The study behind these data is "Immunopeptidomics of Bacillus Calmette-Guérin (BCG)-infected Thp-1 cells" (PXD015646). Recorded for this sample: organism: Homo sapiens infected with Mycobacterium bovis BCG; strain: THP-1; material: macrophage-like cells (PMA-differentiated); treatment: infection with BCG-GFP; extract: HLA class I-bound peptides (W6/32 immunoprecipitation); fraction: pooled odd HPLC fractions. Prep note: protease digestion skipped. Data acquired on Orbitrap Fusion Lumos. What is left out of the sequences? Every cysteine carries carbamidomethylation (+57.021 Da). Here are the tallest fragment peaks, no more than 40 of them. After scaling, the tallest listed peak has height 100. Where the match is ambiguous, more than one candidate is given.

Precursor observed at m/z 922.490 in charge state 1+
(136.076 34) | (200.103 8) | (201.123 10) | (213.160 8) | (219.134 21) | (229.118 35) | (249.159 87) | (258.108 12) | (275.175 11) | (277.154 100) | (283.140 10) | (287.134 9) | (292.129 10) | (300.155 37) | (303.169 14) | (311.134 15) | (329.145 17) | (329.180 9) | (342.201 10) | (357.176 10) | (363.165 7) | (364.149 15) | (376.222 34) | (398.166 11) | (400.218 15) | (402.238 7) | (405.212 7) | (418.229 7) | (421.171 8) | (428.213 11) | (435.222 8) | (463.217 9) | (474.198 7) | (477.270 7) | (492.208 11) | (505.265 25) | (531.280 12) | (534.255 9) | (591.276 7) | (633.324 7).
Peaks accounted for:
b(2)	277.15
a(2)	249.16
internal VEA	300.16
internal VE	229.12
imm. Y	136.08
b(3)	376.22
b(4)	505.27
y(2)	219.13
internal EAGA	329.15
y(5)-H2O	400.22
internal EAG	258.11
y(2)-H2O	201.12
internal VEAG	357.18
internal IVE	342.20
y(4)-H2O	329.18
internal AGAS	287.13
internal IV	213.16
internal AGA	200.10
b(6)	633.32
a(4)	477.27
y(5)	418.23
First choice: YIVEAGASL
Probability: 99%
Elemental formula: C42H67N9O14
Monoisotopic mass: 921.4807 Da
Bonds covered: 5 of 8
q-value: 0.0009
Source protein: Diacylglycerol kinase zeta (DGKZ, Q13574)
Residues: 876-884
Observed mass: 921.483 Da
Residues whose order the peaks leave open: Y1-I2, A5-G6, S8-L9